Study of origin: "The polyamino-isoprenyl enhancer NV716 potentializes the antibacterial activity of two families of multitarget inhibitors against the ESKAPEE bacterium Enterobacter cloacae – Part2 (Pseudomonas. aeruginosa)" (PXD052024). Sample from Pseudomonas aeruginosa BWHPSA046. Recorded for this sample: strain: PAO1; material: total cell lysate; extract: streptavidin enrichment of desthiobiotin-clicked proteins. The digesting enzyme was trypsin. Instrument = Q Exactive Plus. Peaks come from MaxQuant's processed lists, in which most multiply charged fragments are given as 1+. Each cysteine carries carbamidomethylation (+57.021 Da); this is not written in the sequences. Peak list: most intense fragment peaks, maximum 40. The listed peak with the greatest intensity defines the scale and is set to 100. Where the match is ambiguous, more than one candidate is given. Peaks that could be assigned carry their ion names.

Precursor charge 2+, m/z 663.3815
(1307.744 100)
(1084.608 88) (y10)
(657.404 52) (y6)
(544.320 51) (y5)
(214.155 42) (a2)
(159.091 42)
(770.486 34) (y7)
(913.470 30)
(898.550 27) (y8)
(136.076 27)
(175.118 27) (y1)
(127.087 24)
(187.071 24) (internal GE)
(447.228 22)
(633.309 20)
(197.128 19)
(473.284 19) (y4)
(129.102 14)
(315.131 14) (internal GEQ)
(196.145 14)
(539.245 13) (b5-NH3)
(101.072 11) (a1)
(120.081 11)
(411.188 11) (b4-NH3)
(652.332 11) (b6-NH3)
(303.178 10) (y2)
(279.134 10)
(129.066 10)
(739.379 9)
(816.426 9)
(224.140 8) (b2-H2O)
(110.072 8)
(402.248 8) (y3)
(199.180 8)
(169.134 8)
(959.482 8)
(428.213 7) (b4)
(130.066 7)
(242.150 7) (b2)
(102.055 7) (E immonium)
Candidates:
1) QIGEQLLAAVQR (0.99)
PTMs: none
Precursor mass error: +1.6 ppm
Intensity explained: 54%
Bond coverage: 9 of 11
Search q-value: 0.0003
Residues the ladder does not order: Q1-I2, G3-E4